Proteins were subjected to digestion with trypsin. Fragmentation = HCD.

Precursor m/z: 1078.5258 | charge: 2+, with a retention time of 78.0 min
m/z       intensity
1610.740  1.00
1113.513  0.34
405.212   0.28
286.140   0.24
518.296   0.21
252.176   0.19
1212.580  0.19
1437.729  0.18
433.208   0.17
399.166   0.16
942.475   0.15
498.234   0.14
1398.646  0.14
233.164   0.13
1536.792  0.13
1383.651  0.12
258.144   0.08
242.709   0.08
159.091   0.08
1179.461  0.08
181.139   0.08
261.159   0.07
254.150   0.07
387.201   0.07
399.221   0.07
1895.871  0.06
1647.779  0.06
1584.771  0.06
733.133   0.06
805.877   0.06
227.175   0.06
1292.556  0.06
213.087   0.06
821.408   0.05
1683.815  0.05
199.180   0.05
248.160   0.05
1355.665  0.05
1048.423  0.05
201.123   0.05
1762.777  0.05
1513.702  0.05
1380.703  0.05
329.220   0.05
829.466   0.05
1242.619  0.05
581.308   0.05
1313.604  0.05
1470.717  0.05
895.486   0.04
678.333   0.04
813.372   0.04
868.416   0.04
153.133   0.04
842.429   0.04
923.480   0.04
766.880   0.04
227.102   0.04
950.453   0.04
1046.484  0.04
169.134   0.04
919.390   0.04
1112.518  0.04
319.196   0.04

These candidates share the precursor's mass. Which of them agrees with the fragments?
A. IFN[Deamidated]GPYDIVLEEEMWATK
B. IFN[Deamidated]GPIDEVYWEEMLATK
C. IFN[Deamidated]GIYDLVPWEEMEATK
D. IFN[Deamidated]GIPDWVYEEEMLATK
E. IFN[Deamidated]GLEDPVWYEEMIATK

D, i.e. IFN[Deamidated]GIPDWVYEEEMLATK. The number of matched b and y ions is 5 for A, 8 for B, 7 for C, 11 for D and 8 for E.

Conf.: good, 90%
Peak identities: 159.091 immonium W | 233.164 a2 | 248.160 y2 | 261.159 b2 | 286.140 internal N[Deamidated]GI | 319.196 y3 | 399.166 internal PDW | 405.212 a4 | 433.208 b4 | 498.234 internal PDWV | 805.877 y13 2+ | 821.408 y7 | 950.453 y8 | 1113.513 y9 | 1212.580 y10 | 1610.740 y13 | 1895.871 y16